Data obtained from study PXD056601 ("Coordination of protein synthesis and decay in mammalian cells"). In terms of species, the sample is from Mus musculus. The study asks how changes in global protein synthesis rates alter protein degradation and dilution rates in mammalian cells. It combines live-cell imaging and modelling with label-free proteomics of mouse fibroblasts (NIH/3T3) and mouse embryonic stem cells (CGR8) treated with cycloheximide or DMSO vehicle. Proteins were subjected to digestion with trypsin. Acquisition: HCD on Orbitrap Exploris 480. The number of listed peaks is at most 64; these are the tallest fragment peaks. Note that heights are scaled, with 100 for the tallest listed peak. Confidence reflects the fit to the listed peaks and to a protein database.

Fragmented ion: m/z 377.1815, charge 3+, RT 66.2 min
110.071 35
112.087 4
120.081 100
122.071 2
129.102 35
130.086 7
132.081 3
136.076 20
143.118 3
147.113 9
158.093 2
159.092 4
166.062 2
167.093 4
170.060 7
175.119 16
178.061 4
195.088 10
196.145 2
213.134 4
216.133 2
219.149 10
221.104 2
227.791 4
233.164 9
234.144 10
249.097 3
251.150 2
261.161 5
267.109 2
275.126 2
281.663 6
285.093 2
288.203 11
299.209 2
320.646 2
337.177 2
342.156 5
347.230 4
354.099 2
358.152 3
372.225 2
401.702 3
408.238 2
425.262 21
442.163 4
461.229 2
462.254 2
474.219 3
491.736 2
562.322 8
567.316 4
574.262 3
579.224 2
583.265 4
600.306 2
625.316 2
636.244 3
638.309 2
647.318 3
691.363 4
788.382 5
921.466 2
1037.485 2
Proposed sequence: FGHYYDLSK (99%)
Modified residues: none; Calculated monoisotopic mass: 1128.5240 Da; Precursor mass error: -1.2 ppm; Intensity explained: 57%; Bonds covered: 7 of 8; Organism: Mus musculus; Observed mass: 1128.523 Da; Stretches of unproven order: G2-H3
Fragment assignments:
y1	147.113
y2	234.144
y3	347.230
y4	462.254
y5	625.316
y6	788.382
y8^2	491.736
b3	342.156
y1-H2O	129.102
y1-NH3	130.086
y2-H2O	216.133
internal-GH-CO	167.093
internal-GH	195.088
internal-GHY	358.152
internal-YYD	442.163
Imm-H	110.071
Imm-F	120.081
Imm-Y	136.076